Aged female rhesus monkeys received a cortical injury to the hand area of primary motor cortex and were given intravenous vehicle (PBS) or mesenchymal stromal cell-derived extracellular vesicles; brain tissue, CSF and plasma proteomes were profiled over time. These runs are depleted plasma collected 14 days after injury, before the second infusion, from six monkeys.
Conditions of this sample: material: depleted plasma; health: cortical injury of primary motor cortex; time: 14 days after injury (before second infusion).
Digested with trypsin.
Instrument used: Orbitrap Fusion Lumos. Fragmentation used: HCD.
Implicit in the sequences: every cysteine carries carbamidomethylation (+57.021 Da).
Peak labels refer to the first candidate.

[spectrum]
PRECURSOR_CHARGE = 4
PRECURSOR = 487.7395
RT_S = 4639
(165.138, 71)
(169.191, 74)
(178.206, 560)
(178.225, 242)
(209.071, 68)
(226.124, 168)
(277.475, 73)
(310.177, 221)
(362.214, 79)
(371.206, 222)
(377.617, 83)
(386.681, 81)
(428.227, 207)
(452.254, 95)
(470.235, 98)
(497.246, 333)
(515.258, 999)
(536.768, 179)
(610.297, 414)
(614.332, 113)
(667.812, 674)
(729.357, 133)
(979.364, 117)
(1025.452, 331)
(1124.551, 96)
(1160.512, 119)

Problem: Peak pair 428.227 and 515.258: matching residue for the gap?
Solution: Gap 87.031: serine (S), residue mass 87.032.

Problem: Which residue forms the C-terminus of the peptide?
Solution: Lysine, i.e. K.

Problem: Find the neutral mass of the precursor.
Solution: 1946.929 Da. Working: subtract the proton mass 1.00728 from the m/z, then multiply by 4.

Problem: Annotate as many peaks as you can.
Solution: [(310.177, "y2 +YK"), (452.254, "y4 +AA"), (536.768, "y8 2+"), (610.297, "y9 2+ +F"), (667.812, "y10 2+ +D"), (371.206, "b3 +RVD"), (428.227, "b4 +G"), (515.258, "b5 +S"), (614.332, "b6 +V"), (729.357, "b7 +D"), (497.246, "b5-H2O")]

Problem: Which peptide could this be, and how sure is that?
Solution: RVDGSVDFYRDWAAYK
Match confidence: near certain, 99%

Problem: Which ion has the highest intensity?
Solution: m/z 515.258 is b5: the first 5 residues (RVDGS), charge 1+.